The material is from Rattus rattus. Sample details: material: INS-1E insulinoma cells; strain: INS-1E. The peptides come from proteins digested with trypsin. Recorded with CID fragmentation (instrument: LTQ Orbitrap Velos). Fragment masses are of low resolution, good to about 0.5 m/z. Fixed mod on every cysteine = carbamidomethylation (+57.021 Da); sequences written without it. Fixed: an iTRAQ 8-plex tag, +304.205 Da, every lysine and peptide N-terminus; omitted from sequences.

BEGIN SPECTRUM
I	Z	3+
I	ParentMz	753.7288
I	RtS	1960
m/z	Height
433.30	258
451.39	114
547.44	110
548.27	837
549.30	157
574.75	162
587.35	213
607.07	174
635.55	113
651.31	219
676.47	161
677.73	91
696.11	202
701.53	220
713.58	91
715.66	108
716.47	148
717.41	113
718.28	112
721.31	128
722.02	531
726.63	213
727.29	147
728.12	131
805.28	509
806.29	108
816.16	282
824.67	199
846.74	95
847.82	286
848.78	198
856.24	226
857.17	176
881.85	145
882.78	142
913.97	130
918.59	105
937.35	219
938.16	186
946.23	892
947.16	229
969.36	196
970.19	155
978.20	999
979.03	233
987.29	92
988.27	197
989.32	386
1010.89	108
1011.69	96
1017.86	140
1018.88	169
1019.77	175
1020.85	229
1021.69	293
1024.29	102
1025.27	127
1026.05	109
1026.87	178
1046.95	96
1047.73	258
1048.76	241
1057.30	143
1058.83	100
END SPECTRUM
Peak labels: y5 = 651.31, y7 2+ +KE = 607.07, y12 2+ = 913.97, b1 +Q = 433.30, b2 +D = 548.27, b11 2+ = 978.20, b8 2+ or b4 = 805.28, b2 iso1 = 549.30
Assignment: QDQELEKETVM[+15.9949]ER (99%)
Modifications: oxidation on M11; Elemental formula: C80[13C]14H159N25[15N]2O34S; Monoisotopic mass: 2258.1674 Da; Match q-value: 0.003